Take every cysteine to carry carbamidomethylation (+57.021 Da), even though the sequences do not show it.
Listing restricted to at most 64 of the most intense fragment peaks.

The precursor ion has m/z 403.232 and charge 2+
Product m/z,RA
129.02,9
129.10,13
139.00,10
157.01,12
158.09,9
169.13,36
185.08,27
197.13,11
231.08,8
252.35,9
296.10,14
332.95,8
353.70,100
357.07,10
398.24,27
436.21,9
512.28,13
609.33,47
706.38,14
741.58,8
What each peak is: 129.10 (y1-H2O), 169.13 (a2), 197.13 (b2), 353.70 (y7^2), 398.24 (y4), 512.28 (y5), 609.33 (y6), 706.38 (y7)
Best candidate: VPPNPPGK, 0.99
Elemental formula: C37H60N10O10
Bond coverage: 4 of 7
Protein: PHD finger protein 19 (PHF19, Q5T6S3)
Protein positions: 343-350
Taxon: Homo sapiens
Precursor neutral mass: 804.449 Da

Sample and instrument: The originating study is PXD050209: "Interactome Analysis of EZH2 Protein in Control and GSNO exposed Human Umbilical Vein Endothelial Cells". The sample material stems from Homo sapiens. Proteins were proteolysed with trypsin. Instrument = Orbitrap Exploris 240; fragmentation = HCD.